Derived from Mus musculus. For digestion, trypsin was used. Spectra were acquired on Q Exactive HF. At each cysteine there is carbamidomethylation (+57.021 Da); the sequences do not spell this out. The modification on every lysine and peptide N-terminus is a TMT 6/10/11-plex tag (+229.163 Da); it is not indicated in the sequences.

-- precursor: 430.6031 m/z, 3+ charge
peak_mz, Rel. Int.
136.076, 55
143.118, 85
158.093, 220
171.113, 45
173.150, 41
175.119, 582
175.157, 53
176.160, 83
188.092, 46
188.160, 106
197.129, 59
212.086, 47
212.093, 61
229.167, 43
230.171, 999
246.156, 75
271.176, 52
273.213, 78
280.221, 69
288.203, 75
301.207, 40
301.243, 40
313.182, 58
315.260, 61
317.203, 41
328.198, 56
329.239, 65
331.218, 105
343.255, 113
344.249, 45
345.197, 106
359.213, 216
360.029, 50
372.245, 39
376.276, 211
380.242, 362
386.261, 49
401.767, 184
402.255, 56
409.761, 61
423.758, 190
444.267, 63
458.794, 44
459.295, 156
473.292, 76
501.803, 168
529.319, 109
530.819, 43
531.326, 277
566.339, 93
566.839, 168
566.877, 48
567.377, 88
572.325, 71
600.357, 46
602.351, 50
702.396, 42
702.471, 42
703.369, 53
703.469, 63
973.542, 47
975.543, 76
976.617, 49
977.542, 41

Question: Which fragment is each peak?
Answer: 175.12 (y1 +R), 288.20 (y2 +L), 531.33 (y5 +SVG), 703.37 (y7 +GD), 380.24 (b3^2+ +KGD), 423.76 (b4^2+ +S), 473.29 (b5^2+ +V), 501.80 (b6^2+ +G), 158.09 (y1-NH3), 271.18 (y2-NH3), 328.20 (y3-NH3), 230.17 (intact tag)

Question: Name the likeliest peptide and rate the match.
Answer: KGDSVGLR, probability 0.99

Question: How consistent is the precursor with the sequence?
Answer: Error in ppm: +0.5 (calculated m/z 430.6029).

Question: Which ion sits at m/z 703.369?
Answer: m/z 703.369, ion y7, the last 7 residues (GDSVGLR), charge 1+.

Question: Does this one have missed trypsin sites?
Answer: n = 1; after K1.

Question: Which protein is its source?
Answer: Tight junction protein 2 (Tjp2, Q9Z0U1), residues 497 to 504 (other genes whose proteins hold it: 1).